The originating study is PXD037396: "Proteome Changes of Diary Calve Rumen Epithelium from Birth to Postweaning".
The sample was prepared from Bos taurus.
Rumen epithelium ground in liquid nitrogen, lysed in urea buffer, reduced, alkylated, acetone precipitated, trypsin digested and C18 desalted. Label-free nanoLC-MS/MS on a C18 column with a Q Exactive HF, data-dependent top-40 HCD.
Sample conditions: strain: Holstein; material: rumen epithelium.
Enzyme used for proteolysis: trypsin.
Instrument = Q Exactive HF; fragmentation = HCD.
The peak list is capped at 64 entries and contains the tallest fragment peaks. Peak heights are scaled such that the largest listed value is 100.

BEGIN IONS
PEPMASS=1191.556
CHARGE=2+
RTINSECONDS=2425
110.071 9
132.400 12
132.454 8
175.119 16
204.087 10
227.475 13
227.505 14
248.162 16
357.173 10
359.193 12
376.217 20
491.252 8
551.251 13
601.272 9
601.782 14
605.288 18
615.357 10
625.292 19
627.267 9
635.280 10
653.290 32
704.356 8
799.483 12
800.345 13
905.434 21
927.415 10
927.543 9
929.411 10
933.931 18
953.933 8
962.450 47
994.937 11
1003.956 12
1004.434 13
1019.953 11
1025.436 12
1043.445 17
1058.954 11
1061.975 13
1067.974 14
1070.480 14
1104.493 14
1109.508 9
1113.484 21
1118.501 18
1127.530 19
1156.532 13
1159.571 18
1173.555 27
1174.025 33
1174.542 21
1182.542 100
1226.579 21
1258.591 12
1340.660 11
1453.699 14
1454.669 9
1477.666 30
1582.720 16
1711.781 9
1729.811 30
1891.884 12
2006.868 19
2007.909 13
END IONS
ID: ELTDGHFENILADNSVNDQTK with a sodium ion in place of a proton (+21.982 Da) (unlocalised)
Probability correct: 90%
From protein: Serpin B5 (SERPINB5, A0A3Q1NF64)
Location: 182-202
Protein's organism: Bos taurus
Peak annotations: y2 = 248.16, y3 = 376.22, y4 = 491.25, y5 = 605.29, y6 = 704.36, y8 = 905.43, y10 = 1113.48, y11 = 1226.58, y13 = 1453.70, y14 = 1582.72, y15 = 1729.81, y16++ = 933.93, y17++ = 962.45, y18++ = 1019.95, y19++ = 1070.48, b6 = 653.29, b7 = 800.35, b8 = 929.41, b9 = 1043.45, b10 = 1156.53, b12 = 1340.66, b13 = 1477.67, b17 = 1891.88, b18 = 2006.87, b18++ = 1003.96, b19++ = 1067.97, b20++ = 1118.50, y3-NH3 = 359.19, y15-H2O = 1711.78, y17-NH3++ = 953.93, y19-NH3++ = 1061.98, b6-H2O = 635.28, b9-H2O = 1025.44, b18-H2O++ = 994.94, b19-H2O++ = 1058.95, b20-H2O++ = 1109.51, parent-H2O++ = 1182.54, Imm-H = 110.07